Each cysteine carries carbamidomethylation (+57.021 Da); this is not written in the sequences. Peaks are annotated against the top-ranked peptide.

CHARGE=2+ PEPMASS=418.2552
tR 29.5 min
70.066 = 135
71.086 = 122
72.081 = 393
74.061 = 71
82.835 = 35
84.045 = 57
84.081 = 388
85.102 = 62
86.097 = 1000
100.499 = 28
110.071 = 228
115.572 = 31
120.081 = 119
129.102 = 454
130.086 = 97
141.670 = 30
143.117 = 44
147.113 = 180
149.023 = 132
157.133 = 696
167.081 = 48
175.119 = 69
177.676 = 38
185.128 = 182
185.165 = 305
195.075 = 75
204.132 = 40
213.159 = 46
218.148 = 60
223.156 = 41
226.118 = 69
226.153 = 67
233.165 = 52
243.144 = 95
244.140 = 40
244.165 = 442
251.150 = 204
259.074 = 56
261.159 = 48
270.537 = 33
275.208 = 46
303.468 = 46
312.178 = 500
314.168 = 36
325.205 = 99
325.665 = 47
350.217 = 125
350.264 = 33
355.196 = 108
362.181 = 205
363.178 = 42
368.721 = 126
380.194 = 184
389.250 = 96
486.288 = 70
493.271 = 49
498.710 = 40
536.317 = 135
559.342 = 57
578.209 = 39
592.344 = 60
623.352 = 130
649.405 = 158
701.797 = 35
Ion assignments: 70.066 imm P; 72.081 imm V; 84.045 imm E-H2O; 84.081 imm K-NH3; 86.097 imm L/I; 110.071 imm H; 129.102 y1-H2O; 130.086 y1-NH3; 147.113 y1; 185.165 a2; 213.159 b2; 223.156 LH-CO internal; 226.153 y2-H2O; 244.165 y2; 251.150 LH internal; 312.178 y5++; 350.217 b3; 355.196 y3-H2O; 362.181 HLE-H2O internal; 368.721 y6++; 380.194 HLE internal; 486.288 y4; 592.344 b5; 623.352 y5
Interpretation: VLHLEPK
Posterior probability: 0.99
Calculated mass: 834.4963 Da
Precursor error: -0.6 ppm
Organism: Bacillus atrophaeus
Observed mass: 834.496 Da
Stretches of unproven order: L4-E5

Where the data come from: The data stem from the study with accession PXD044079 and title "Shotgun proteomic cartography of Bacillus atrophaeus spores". Sampled organism(s): Bacillus atrophaeus ATCC 9372. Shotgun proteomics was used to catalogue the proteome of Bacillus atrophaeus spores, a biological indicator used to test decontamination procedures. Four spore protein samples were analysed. The sample: strain: ATCC 9372; material: spores; extract: SDS-PAGE single band, trypsin digest. Enzyme: trypsin. Spectrometer: Q Exactive HF.